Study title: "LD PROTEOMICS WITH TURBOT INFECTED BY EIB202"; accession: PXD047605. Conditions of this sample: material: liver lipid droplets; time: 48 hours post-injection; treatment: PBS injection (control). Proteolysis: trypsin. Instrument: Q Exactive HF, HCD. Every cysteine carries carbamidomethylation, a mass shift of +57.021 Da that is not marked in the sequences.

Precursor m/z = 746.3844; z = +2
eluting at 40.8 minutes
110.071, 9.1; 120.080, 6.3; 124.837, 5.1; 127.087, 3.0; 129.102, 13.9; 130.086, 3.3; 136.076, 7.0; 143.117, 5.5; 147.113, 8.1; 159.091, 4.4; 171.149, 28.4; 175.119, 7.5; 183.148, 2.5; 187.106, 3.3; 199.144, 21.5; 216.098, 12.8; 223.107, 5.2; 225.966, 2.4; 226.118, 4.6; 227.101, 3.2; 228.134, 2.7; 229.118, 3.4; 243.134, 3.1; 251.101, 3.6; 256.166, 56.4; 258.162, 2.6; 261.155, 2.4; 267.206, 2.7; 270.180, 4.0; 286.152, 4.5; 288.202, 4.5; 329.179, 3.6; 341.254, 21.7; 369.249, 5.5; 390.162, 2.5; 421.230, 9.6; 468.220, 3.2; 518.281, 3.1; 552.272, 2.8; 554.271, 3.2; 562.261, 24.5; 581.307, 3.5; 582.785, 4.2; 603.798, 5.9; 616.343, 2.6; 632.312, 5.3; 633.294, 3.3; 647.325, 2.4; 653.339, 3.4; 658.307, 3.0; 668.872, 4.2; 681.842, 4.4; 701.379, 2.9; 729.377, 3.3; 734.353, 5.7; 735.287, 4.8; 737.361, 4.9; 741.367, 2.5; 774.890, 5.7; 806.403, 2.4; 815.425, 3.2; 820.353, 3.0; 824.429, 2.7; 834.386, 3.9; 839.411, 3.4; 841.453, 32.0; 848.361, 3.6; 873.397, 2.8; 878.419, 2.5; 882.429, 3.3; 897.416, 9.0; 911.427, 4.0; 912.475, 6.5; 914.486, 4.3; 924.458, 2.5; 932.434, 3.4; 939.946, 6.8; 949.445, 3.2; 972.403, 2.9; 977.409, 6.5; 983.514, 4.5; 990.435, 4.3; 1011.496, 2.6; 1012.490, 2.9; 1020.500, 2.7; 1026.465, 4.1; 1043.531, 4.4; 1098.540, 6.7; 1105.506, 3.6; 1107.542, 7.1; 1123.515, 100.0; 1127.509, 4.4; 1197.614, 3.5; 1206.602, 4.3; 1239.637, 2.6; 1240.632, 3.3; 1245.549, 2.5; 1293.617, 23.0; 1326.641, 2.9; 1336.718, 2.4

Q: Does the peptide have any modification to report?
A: The answer is no.

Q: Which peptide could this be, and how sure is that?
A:
1. VVGLPEYSEELEK 0.99

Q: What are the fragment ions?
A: y(1)-H2O = 129.102, y(1)-NH3 = 130.086, immonium Y = 136.076, y(1) = 147.113, a(2) = 171.149, b(2) = 199.144, internal YS-CO = 223.107, internal PE = 227.101, internal EL = 243.134, internal YS = 251.101, b(3) = 256.166, internal VGL = 270.180, a(4) = 341.254, b(4) = 369.249, y(4) = 518.281, y(9)++ = 562.261, y(5) = 647.325, y(6) = 734.353, internal PEYSEE = 735.287, y(7) = 897.416, y(8) = 1026.465, y(9)-H2O = 1105.506, y(9) = 1123.515, y(11) = 1293.617

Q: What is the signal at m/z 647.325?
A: For m/z 647.325, the assignment is y(5): the last 5 residues (EELEK), charge 1+.